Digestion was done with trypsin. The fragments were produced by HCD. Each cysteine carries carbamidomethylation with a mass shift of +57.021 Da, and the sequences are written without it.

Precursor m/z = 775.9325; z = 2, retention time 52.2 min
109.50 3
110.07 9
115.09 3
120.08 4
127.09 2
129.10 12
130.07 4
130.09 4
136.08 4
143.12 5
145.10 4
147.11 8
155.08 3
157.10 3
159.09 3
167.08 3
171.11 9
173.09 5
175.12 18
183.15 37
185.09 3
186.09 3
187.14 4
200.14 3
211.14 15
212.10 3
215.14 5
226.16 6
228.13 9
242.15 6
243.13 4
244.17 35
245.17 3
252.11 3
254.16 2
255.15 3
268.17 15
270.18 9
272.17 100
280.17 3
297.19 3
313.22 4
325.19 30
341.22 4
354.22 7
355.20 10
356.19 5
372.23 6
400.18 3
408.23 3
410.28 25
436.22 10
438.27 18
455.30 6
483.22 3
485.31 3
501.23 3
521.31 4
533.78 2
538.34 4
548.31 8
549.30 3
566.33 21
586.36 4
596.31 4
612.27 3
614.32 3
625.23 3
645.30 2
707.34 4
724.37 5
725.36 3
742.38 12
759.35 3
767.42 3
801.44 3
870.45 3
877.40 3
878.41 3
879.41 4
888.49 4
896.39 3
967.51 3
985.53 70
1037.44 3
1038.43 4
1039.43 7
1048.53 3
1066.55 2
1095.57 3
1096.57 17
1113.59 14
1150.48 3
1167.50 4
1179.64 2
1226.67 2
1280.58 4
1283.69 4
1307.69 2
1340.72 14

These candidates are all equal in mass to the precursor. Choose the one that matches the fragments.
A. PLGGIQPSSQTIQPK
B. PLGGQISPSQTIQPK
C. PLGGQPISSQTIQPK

The answer is A. Series b and y, matched ions: 20 for A, 17 for B and 16 for C.

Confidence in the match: very strong, 99%
Identified fragments: 985.53 = y9 | 183.15 = a2 | 244.17 = y2 | 325.19 = b4 | 410.28 = a5 | 566.33 = b6 | 438.27 = b5 | 1096.57 = y10-17 | 211.14 = b2 | 268.17 = b3 | 1113.59 = y10 | 1340.72 = y13 | 129.10 = y1-18 | 355.20 = y3-17 | 171.11 = LG internal | 228.13 = LGG internal | 147.11 = y1 | 354.22 = y3-18 | 242.15 = IQ internal | 226.16 = y2-18 | 372.23 = y3 | 215.14 = TI internal | 143.12 = LG-28 internal | 356.19 = GGIQ internal | 341.22 = LGGI internal | 586.36 = y5 | 538.34 = a6 | 1283.69 = y12 | 130.09 = y1-17 | 187.14 = TI-28 internal | 888.49 = y8 | 767.42 = parent-17(2+) | 157.10 = PS-28 internal | 1048.53 = b11-18 | 1095.57 = y10-18 | 185.09 = PS internal | 801.44 = y7 | 967.51 = y9-18 | 400.18 = QPSS internal | 167.08 = PS-18 internal | 485.31 = y4 | 297.19 = a4 | 614.32 = PSSQTI internal | 549.30 = b6-17 | 501.23 = PSSQT internal | 1226.67 = y11 | 1179.64 = b12 | 1307.69 = b13 | 1066.55 = b11